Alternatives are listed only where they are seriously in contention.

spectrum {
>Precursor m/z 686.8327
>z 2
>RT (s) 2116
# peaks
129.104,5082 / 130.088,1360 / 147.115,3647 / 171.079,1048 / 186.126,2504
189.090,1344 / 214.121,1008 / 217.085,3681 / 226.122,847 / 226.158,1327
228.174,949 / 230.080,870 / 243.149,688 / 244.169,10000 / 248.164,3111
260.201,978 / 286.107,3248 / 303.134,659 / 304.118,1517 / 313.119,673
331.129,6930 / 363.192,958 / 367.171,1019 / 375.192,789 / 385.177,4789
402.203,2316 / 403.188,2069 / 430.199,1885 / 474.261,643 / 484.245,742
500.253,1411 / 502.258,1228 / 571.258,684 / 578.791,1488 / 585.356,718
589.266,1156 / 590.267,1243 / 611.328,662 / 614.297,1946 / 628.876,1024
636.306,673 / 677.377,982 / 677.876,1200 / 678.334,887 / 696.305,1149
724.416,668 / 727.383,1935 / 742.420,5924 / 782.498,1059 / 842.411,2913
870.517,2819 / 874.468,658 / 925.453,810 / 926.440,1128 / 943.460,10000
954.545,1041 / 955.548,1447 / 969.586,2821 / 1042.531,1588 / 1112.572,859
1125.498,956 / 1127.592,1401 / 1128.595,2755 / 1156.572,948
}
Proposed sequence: TDNVTDINHDTK
Probability correct: 99%
Monoisotopic mass: 1371.6266 Da
Backbone bonds with an ion: 11 of 11
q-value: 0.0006
Neutral mass: 1371.651 Da
Cleavage: one end was not made by the enzyme
Annotated peaks:
129.104  y1-18
130.088  y1-17
147.115  y1
186.126  int(NV-28)
189.090  a2
214.121  int(NV)
217.085  b2
230.080  int(DN)
248.164  y2
303.134  a3
313.119  b3-18
331.129  b3
363.192  y3
402.203  a4
430.199  b4
500.253  y4
578.791  y10^2
614.297  y5
636.306  y11^2
727.383  y6
842.411  y7
925.453  y8-18
926.440  y8-17
943.460  y8
1042.531  y9
1125.498  b10
1156.572  y10

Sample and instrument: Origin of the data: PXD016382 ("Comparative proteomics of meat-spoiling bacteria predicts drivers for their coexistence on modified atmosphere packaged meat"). The sample: material: bacterial cells; medium: meat simulation medium; time: exponential growth phase. Proteins were proteolysed with trypsin. Run on Q Exactive HF-X, fragmented with HCD.